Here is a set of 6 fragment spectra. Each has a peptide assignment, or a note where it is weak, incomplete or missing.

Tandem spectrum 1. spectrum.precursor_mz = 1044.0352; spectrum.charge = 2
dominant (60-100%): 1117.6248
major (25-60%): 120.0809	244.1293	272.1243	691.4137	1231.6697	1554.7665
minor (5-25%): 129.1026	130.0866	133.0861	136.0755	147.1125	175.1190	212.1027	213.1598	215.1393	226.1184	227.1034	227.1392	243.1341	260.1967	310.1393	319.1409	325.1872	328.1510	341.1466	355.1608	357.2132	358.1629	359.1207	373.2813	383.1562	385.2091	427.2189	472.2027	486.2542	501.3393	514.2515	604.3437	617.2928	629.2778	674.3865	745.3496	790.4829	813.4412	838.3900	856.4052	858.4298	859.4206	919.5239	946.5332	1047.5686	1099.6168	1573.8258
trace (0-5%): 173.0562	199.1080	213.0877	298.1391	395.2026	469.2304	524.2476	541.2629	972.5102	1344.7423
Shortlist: unassigned

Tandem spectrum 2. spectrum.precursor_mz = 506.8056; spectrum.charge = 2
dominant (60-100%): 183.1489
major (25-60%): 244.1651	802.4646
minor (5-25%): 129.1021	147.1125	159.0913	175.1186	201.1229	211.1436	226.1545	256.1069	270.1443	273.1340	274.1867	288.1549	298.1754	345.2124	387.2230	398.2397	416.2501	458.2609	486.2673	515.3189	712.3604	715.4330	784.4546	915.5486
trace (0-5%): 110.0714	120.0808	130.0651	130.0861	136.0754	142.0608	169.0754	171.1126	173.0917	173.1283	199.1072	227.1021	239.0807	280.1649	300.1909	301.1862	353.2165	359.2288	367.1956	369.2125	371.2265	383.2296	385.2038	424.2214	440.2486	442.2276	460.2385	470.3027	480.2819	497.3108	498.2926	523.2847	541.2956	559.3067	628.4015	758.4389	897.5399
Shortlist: unassigned

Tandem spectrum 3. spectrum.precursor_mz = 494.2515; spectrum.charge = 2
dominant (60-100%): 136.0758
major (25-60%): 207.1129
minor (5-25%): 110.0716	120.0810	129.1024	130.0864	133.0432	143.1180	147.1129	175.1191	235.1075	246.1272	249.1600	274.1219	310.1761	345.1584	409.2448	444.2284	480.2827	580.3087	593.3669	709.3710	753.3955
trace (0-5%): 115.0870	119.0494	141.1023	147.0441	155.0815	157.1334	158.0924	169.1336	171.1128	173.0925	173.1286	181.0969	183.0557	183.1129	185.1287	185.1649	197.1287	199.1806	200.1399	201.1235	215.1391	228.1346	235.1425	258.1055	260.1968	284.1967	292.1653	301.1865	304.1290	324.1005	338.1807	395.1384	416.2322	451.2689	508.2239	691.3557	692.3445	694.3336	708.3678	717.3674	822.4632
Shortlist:
- AYC(cam)IAVYK, probability 0.95
Monoisotopic mass: 986.4895 Da
Precursor mass error: -1.1 ppm
Explained intensity: 68%
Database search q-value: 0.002
Peak identities: 136.0758 (Imm-Y), 207.1129 (a2), 345.1584 (C(cam)IA internal), 129.1024 (y1-18), 310.1761 (y2), 147.1129 (y1), 133.0432 (Imm-C(cam)), 274.1219 (C(cam)I internal), 753.3955 (y6), 246.1272 (C(cam)I-28 internal), 480.2827 (y4), 130.0864 (y1-17), 143.1180 (AV-28 internal), 235.1075 (b2), 593.3669 (y5), 444.2284 (C(cam)IAV internal), 409.2448 (y3), 185.1287 (IA internal), 171.1128 (AV internal), 508.2239 (b4), 157.1334 (IA-28 internal), 284.1967 (IAV internal), 292.1653 (y2-18), 324.1005 (YC(cam) internal), 395.1384 (b3)

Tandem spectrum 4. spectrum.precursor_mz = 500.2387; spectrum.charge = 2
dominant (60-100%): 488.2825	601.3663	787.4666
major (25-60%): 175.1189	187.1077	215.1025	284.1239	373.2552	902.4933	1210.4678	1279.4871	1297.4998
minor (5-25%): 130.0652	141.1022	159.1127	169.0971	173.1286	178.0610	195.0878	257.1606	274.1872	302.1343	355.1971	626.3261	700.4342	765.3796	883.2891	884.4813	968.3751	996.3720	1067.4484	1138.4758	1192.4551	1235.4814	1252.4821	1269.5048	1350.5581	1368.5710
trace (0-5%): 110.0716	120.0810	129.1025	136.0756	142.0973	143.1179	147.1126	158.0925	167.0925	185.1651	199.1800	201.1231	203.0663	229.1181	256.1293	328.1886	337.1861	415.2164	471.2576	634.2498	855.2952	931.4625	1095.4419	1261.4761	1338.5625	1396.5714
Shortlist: no peptide assigned

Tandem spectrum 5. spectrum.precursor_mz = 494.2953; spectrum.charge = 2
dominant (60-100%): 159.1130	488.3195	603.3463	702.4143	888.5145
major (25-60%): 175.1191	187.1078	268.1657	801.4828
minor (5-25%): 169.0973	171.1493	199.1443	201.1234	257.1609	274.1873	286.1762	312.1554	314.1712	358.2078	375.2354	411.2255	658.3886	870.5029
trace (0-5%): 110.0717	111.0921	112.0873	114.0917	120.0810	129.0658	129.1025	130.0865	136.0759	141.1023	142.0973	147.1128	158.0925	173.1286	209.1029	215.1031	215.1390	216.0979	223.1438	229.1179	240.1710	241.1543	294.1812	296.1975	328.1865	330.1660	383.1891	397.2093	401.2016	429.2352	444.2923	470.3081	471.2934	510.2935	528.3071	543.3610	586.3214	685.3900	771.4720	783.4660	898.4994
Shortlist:
- VSVEVAKQK, probability 0.60
- VSVVEAKQK, probability 0.05
- another sequence or form, probability 0.35
The order of two neighbouring residues is in doubt.
Peak identities (top candidate): 702.4143 (y6), 888.5145 (y8), 159.1130 (a2), 801.4828 (y7), 187.1078 (b2), 268.1657 (b3-18), 169.0973 (b2-18), 257.1609 (y2-18), 286.1762 (b3), 201.1234 (VE-28 internal), 870.5029 (y8-18), 147.1128 (y1), 129.1025 (y1-18), 229.1179 (VE internal), 130.0865 (y1-17), 328.1865 (VEV internal), 397.2093 (b4-18), 685.3900 (y6-17), 783.4660 (y7-18)

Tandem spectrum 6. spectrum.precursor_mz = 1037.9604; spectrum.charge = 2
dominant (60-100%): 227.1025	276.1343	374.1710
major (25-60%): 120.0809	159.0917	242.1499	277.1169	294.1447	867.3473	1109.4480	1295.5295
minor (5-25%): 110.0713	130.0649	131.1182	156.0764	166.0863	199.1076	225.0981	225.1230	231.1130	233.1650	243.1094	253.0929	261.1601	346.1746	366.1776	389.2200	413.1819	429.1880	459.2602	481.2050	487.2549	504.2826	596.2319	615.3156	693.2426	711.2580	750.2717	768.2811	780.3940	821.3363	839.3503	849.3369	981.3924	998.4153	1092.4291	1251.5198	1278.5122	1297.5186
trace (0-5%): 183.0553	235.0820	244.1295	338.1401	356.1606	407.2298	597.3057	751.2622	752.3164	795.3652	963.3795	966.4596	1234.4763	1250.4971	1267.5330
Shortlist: unassigned

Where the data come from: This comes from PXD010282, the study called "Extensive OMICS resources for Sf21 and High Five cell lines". Species in the dataset: Spodoptera frugiperda and Trichoplusia ni. Proteolysis: trypsin. Fragment m/z values are singly charged equivalents where a charge could be assigned, and as recorded otherwise.